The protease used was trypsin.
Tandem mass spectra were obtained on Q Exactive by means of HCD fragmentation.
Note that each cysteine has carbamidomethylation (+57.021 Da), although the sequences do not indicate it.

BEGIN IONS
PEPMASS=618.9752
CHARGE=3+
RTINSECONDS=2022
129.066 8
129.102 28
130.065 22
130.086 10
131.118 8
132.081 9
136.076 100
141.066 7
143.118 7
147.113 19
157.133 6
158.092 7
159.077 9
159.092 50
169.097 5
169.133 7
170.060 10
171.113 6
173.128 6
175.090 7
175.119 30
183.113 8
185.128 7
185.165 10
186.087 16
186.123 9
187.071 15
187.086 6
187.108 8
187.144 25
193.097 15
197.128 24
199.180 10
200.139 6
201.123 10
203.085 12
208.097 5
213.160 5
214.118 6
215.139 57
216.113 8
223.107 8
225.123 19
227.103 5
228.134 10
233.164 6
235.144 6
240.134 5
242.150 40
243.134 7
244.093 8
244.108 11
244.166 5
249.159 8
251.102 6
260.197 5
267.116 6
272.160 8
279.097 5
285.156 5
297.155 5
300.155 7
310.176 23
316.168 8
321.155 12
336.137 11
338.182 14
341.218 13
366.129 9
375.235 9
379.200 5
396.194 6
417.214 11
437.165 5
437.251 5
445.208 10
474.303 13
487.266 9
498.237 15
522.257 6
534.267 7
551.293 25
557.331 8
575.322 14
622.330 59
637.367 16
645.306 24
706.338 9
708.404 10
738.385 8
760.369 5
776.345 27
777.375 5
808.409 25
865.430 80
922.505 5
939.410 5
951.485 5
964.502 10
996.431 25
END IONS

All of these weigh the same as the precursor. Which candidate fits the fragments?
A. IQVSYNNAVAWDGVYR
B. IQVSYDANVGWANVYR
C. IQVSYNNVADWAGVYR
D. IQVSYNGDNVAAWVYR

B. Tally of matched b and y ions: 5 for A, 12 for B, 5 for C and 5 for D.

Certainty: very strong, 99%
Fragment annotation: y1 175.119 | y2 338.182 | y3 437.251 | y4 551.293 | y5 622.330 | y6 808.409 | y7 865.430 | y8 964.502 | b2 242.150 | b3 341.218 | b6 706.338 | b7 777.375 | y1-NH3 158.092 | y2-NH3 321.155 | y4-NH3 534.267 | y6-NH3 2+ 396.194 | b2-NH3 225.123 | internal ANV 285.156 | internal SYD 366.129 | internal SYDA 437.165 | immonium Y 136.076 | immonium W 159.092